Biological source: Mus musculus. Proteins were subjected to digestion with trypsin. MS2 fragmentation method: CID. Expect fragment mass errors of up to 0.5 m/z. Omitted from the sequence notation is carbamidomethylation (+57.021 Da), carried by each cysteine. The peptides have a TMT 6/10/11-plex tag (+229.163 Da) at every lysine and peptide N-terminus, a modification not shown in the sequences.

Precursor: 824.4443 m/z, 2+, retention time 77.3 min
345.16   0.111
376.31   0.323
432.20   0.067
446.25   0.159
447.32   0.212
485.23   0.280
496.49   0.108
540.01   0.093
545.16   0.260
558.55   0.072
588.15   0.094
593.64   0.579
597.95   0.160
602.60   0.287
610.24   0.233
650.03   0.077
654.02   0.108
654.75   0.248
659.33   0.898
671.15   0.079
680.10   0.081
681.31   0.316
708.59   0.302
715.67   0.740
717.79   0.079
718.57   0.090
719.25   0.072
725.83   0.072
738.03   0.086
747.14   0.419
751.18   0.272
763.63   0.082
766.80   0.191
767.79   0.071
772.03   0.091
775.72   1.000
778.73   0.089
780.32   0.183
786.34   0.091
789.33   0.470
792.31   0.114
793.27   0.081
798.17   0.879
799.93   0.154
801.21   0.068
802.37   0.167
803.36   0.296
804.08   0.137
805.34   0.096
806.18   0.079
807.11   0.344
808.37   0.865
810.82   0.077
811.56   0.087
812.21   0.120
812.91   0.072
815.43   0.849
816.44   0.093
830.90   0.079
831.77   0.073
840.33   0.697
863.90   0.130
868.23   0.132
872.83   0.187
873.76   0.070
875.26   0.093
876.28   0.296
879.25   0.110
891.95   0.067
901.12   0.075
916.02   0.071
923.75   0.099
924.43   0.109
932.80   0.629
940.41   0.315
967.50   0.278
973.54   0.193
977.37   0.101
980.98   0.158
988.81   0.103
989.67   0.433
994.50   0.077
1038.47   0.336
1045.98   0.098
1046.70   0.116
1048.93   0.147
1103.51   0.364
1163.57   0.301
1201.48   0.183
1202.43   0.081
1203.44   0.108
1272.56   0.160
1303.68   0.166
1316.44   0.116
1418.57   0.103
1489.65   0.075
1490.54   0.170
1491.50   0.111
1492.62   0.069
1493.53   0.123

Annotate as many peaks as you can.
b1 = 345.16 | y1 = 376.31 | b2 = 446.25 | y2 = 447.32 | b3 = 545.16 | y3 = 610.24 | y4 = 681.31 | y5 = 780.32 | prec-H2O 2+ = 815.43 | b5 = 868.23 | y6 = 940.41 | b6 = 967.50 | b7 = 1038.47 | y7 = 1103.51 | b8 = 1201.48 | b9 = 1272.56 | y9 = 1303.68

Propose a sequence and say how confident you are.
* DTVYCVAYAK: 99%

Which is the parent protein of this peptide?
Intraflagellar transport protein 122 homolog (Ift122, Q6NWV3), residues 54 to 63.